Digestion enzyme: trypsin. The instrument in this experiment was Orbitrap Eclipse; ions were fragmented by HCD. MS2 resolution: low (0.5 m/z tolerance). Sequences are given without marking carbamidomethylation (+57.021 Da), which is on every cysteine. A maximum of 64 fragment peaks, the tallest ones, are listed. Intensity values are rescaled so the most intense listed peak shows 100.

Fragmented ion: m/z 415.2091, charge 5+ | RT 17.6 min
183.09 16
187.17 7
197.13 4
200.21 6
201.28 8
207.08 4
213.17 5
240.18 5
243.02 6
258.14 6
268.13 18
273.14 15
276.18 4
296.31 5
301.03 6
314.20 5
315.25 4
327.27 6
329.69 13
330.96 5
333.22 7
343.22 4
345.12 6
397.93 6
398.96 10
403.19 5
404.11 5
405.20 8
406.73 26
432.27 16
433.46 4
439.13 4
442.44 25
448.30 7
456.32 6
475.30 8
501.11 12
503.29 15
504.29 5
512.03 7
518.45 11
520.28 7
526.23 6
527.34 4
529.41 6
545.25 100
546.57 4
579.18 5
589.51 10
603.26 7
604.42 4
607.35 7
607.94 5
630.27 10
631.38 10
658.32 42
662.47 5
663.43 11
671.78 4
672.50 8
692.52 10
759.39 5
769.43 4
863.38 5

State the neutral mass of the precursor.
Mass (neutral) 2071.009 Da, computed as (m/z − 1.00728) × 5.

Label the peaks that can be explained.
* 276.18 = y2
* 439.13 = y3
* 526.23 = y4
* 663.43 = y5
* 863.38 = y7
* 501.11 = y8 2+
* 607.35 = y11 2+
* 345.12 = b3
* 432.27 = b4
* 503.29 = b5
* 631.38 = b6
* 545.25 = b16 3+
* 240.18 = b2-H2O
* 327.27 = b3-H2O
* 475.30 = a5 or y13-H2O 3+
* 433.46 = b4 iso1
* 504.29 = b5 iso1

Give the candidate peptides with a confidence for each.
RTSSAQVEGGVHSLHSYEK
How sure: 99%
Next best: none

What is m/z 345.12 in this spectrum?
m/z 345.12 corresponds to b3, i.e. the first 3 residues (RTS), charge 1+.